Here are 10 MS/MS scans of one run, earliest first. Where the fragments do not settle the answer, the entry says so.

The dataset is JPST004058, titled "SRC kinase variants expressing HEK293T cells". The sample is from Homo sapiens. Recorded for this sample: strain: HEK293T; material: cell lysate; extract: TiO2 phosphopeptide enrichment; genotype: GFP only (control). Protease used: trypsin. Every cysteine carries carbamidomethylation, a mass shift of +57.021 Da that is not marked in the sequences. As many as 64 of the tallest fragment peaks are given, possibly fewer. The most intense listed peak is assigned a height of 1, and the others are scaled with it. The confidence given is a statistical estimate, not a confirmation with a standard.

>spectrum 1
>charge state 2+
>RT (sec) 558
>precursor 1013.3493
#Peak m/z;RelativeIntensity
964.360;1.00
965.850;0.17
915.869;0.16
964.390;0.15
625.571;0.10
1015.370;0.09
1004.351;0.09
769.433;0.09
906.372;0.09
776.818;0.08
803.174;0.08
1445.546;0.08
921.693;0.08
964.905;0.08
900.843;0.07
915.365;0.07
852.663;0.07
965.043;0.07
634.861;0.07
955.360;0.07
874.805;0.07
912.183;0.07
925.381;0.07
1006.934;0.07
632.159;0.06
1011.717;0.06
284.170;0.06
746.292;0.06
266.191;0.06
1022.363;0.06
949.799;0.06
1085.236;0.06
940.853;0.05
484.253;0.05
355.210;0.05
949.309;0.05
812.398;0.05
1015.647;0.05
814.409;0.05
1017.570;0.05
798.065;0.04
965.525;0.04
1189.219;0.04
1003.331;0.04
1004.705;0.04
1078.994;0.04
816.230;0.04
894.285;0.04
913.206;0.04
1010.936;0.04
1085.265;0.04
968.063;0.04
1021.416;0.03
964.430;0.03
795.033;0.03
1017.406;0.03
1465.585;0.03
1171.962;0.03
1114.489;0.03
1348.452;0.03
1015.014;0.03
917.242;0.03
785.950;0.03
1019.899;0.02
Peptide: Y[Phospho]DEGSGGS[Phospho]GDEGRDEAHK (0.80) / Y[Phospho]DEGS[Phospho]GGSGDEGRDEAHK (0.05) / anything else (0.15)
The peaks do not settle the modification site.
Protein's organism: Homo sapiens
Peaks accounted for (first sequence): {"284.170": "y2", "355.210": "y3", "484.253": "y4", "812.398": "y7", "632.159": "b5", "913.206": "b8", "1085.236": "b10", "964.360": "precursor-H3PO4²⁺", "1004.351": "precursor-H2O²⁺"}

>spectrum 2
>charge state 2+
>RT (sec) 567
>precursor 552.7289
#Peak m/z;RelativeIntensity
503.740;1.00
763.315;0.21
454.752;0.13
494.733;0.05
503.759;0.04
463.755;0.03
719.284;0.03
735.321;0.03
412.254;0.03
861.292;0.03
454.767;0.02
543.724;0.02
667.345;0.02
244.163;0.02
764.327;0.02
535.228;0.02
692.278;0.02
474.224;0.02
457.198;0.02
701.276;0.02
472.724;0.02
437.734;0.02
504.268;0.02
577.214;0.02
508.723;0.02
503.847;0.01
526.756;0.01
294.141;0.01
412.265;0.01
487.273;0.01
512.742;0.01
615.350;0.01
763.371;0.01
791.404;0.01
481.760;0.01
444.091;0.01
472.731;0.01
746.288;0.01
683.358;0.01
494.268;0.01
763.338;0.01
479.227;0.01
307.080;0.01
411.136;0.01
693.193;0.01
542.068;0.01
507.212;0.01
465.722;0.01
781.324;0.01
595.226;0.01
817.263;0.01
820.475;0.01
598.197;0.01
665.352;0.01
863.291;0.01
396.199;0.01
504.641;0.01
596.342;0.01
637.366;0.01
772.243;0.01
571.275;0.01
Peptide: S[Phospho]RSTT[Phospho]PAPK (0.55) / SRS[Phospho]TT[Phospho]PAPK (0.15) / S[Phospho]RST[Phospho]TPAPK (0.15) / SRS[Phospho]T[Phospho]TPAPK (0.05)
The peaks do not settle the modification site.
Protein's organism: Homo sapiens
Peaks accounted for (first sequence): {"244.163": "y2", "412.254": "y4", "411.136": "b3", "693.193": "b5", "861.292": "b7", "596.342": "y6-H3PO4", "683.358": "y7-H3PO4", "763.338": "y7-H2O", "764.327": "y7-NH3", "307.080": "b2-NH3", "595.226": "b5-H3PO4", "692.278": "b6-H3PO4", "772.243": "b6-H2O", "763.315": "b7-H3PO4", "503.740": "precursor-H3PO4²⁺", "543.724": "precursor-H2O²⁺"}

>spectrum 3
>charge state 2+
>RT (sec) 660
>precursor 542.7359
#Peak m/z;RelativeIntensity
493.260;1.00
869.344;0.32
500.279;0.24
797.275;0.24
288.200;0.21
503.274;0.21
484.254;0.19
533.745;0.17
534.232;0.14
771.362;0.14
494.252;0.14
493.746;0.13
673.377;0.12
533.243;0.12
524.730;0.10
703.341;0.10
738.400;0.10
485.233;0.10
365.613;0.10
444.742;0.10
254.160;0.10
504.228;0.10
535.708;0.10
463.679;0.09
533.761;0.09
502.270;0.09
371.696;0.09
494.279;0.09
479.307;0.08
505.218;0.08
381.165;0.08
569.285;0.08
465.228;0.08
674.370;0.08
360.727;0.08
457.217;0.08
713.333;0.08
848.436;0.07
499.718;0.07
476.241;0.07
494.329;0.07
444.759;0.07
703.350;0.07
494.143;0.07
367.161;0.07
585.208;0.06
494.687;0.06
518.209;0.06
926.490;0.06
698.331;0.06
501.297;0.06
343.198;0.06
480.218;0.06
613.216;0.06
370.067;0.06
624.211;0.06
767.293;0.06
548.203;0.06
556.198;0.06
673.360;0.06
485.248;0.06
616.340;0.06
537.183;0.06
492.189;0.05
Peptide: SKSS[Phospho]DPDLR (0.55) / SKS[Phospho]SDPDLR (0.30)
The peaks do not settle the modification site.
Protein's organism: Homo sapiens
Peaks accounted for (first sequence): {"288.200": "y2", "500.279": "y4", "869.344": "y7", "797.275": "b7", "771.362": "y7-H3PO4", "493.746": "precursor-H3PO4²⁺", "534.232": "precursor-NH3²⁺", "494.252": "precursor-H3PO4²⁺+i"}

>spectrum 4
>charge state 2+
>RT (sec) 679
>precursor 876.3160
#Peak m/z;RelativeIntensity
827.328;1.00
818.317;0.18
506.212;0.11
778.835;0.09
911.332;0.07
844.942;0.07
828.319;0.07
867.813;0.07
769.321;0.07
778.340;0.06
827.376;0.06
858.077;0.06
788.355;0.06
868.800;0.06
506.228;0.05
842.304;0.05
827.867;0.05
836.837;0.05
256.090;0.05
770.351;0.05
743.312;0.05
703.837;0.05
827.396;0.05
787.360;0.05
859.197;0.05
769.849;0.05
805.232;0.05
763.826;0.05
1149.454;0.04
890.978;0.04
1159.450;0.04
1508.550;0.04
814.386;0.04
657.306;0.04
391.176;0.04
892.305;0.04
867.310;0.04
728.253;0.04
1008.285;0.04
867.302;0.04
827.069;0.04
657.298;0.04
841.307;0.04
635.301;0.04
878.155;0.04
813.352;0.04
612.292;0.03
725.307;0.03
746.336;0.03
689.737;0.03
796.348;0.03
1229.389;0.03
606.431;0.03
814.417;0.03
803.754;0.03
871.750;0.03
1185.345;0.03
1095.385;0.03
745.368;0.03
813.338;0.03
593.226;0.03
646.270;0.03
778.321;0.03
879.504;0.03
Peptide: KFDHESS[Phospho]PGT[Phospho]DEDK (0.85) / KFDHES[Phospho]SPGT[Phospho]DEDK (0.15)
The peaks do not settle the modification site.
Intensity explained: 42%; Protein's organism: Homo sapiens
Peaks accounted for (first sequence): {"391.176": "y3", "506.212": "y4", "841.307": "y7", "1008.285": "y8", "657.298": "b5", "911.332": "b7", "646.270": "y6-H3PO4", "743.312": "y7-H3PO4", "689.737": "y12-H3PO4²⁺", "803.754": "y13-NH3²⁺", "813.352": "b7-H3PO4", "1229.389": "b10-NH3", "827.328": "precursor-H3PO4²⁺", "867.310": "precursor-H2O²⁺", "867.813": "precursor-NH3²⁺"}

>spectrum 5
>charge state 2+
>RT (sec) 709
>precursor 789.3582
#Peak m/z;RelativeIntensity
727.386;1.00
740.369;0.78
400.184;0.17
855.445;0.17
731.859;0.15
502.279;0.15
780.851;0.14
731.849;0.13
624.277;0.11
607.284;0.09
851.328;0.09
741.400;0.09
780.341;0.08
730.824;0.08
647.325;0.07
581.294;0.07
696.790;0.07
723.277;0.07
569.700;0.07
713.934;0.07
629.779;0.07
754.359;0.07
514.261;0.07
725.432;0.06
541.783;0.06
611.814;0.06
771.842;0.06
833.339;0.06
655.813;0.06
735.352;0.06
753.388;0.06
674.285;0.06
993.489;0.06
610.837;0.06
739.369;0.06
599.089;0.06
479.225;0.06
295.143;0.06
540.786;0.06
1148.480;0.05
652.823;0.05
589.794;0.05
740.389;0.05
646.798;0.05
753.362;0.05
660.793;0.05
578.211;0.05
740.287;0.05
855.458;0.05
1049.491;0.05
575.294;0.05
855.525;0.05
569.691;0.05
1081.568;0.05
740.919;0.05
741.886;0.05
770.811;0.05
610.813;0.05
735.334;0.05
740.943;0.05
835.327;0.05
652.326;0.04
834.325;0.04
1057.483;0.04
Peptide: SATAS[Phospho]PQQPQAQQR (0.99)
Intensity explained: 50%
Peaks accounted for: {"502.279": "y4", "727.386": "y6", "855.445": "y7", "540.786": "y9²⁺", "624.277": "y10²⁺", "723.277": "b7", "851.328": "b8", "575.294": "y10-H3PO4²⁺", "610.813": "y11-H3PO4²⁺", "400.184": "b5-H3PO4", "753.362": "b8-H3PO4", "1049.491": "b11-H3PO4", "740.369": "precursor-H3PO4²⁺", "780.341": "precursor-H2O²⁺", "780.851": "precursor-NH3²⁺"}

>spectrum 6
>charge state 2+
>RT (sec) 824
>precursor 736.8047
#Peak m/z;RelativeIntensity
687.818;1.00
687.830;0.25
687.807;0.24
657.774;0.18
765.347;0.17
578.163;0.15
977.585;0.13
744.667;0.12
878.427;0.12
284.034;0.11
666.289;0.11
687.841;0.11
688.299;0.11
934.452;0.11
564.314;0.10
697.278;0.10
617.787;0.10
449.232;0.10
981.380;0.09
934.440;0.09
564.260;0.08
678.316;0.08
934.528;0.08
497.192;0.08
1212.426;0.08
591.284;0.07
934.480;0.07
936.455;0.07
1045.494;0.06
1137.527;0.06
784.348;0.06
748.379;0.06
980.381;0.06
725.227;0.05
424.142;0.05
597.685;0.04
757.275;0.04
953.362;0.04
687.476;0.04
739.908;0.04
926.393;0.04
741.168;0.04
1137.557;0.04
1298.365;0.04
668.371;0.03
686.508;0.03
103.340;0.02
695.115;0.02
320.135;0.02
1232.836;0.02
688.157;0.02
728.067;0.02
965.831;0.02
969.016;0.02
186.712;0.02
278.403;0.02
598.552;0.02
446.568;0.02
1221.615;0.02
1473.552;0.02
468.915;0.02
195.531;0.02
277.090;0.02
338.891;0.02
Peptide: S[Phospho]DQQGEALDSSQK (0.90)
Intensity explained: 16%; Protein's organism: Homo sapiens
Peaks accounted for: {"449.232": "y4", "564.260": "y5", "748.379": "y7", "934.452": "y9", "1045.494": "y10-NH3", "578.163": "b5-H2O", "926.393": "b9-H3PO4", "687.807": "precursor-H3PO4²⁺"}

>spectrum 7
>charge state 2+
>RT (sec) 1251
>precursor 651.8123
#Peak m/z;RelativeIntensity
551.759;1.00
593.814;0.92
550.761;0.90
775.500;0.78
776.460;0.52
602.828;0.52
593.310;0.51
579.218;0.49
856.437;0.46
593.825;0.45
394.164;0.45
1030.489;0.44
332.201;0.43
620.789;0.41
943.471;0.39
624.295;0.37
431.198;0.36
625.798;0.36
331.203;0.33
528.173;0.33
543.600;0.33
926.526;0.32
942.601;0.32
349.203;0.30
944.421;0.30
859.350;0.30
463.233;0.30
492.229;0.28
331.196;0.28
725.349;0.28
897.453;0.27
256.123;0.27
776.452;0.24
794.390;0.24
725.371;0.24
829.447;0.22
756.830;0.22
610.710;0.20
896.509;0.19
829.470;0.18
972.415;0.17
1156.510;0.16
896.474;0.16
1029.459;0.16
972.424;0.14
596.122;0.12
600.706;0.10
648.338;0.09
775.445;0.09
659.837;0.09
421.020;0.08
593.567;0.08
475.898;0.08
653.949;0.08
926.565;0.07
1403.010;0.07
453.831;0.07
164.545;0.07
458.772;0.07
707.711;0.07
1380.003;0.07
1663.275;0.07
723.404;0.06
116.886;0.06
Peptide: TTAS[Phospho]SPPHLPSK (0.60) / TTASS[Phospho]PPHLPSK (0.35)
The peaks do not settle the modification site.
Protein's organism: Homo sapiens
Peaks accounted for (first sequence): {"331.196": "y3", "775.445": "y7", "1029.459": "y9", "550.761": "y10²⁺", "528.173": "b5", "859.350": "b8", "972.415": "b9", "1156.510": "b11", "624.295": "b7-H3PO4", "944.421": "a9", "602.828": "precursor-H3PO4²⁺"}

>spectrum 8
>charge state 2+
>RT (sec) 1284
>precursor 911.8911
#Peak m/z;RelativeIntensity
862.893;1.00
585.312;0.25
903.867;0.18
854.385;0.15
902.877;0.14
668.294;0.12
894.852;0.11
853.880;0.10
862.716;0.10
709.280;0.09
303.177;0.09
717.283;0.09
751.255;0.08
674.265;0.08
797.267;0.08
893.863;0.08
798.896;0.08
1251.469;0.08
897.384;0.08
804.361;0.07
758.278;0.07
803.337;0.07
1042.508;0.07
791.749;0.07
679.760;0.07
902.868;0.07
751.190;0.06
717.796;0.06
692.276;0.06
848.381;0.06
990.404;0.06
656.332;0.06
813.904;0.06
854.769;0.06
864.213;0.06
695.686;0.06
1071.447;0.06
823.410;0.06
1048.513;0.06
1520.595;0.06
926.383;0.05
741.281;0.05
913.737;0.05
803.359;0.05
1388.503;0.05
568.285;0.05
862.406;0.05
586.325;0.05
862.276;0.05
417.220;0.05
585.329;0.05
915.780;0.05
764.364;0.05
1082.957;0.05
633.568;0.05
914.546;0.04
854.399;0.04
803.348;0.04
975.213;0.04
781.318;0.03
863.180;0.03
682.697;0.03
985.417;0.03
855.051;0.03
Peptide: FLES[Phospho]PSRSSS[Phospho]PANQR (0.55) / FLESPS[Phospho]RSSS[Phospho]PANQR (0.25) / anything else (0.20)
The peaks do not settle the modification site.
Protein's organism: Homo sapiens
Peaks accounted for (first sequence): {"303.177": "y2", "417.220": "y3", "585.312": "y5", "926.383": "y8", "717.283": "y12²⁺", "741.281": "b6", "897.384": "b7", "1071.447": "b9", "1520.595": "b13", "568.285": "y5-NH3", "668.294": "y12-H3PO4²⁺", "862.893": "precursor-H3PO4²⁺", "902.877": "precursor-H2O²⁺"}

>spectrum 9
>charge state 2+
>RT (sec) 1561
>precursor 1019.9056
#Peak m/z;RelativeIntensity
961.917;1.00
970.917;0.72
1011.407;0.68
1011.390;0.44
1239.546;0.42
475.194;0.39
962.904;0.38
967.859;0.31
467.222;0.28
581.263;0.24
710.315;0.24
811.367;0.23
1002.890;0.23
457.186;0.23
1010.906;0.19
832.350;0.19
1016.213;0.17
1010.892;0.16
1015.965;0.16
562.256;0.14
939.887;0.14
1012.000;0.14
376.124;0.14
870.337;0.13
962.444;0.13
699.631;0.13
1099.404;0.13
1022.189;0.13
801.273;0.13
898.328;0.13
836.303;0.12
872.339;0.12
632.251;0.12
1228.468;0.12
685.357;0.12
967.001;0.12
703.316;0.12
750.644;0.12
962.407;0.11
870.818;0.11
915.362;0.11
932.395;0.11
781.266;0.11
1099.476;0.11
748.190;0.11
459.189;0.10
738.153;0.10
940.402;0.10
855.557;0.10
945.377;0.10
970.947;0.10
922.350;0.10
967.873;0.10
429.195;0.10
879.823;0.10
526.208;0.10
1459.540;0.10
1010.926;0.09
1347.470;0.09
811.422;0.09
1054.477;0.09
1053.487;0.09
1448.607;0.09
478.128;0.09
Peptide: CQSVSS[Phospho]AGELETENYER (0.65) / CQSVS[Phospho]SAGELETENYER (0.30)
The peaks do not settle the modification site.
Protein's organism: Homo sapiens
Peaks accounted for (first sequence): {"467.222": "y3", "581.263": "y4", "710.315": "y5", "811.367": "y6", "940.402": "y7", "1053.487": "y8", "1239.546": "y10", "832.350": "y14²⁺", "939.887": "y16²⁺", "376.124": "b3", "475.194": "b4", "1099.404": "b10", "1228.468": "b11", "457.186": "b4-H2O", "970.917": "precursor-H3PO4²⁺", "1010.906": "precursor-H2O²⁺", "1011.390": "precursor-NH3²⁺", "429.195": "internal GELE"}

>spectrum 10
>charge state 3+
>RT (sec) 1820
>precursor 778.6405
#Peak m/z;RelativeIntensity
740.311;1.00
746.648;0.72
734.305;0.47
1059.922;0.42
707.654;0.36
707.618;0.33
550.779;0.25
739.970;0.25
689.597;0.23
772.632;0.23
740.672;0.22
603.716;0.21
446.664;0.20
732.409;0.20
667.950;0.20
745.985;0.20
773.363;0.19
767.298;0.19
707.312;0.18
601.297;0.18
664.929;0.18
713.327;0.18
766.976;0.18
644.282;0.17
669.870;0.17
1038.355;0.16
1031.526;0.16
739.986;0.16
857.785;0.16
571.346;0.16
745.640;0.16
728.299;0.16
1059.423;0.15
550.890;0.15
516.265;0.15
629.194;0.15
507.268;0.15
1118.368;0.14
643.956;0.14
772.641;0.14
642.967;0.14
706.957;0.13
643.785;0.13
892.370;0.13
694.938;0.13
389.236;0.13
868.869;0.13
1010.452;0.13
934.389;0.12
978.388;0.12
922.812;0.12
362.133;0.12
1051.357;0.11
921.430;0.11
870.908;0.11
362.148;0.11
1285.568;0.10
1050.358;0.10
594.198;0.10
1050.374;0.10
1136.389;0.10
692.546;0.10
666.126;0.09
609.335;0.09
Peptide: DTY[Phospho]SDRSGSSS[Phospho]PDSEITELK (0.20) / DTYSDRS[Phospho]GSSS[Phospho]PDSEITELK (0.20) / DTYS[Phospho]DRSGSSS[Phospho]PDSEITELK (0.15) / DTYSDRSGS[Phospho]SS[Phospho]PDSEITELK (0.15) / anything else (0.30)
The peaks do not settle the modification site.
Peaks accounted for (first sequence): {"389.236": "y3", "732.409": "y6", "1031.526": "y9", "516.265": "y9²⁺", "1285.568": "y11", "1059.423": "y18²⁺", "1136.389": "b10", "922.812": "b16²⁺", "507.268": "y9-H2O²⁺", "550.779": "y10-H3PO4²⁺", "1118.368": "b10-H2O", "745.985": "precursor-H3PO4³⁺", "772.641": "precursor-H2O³⁺"}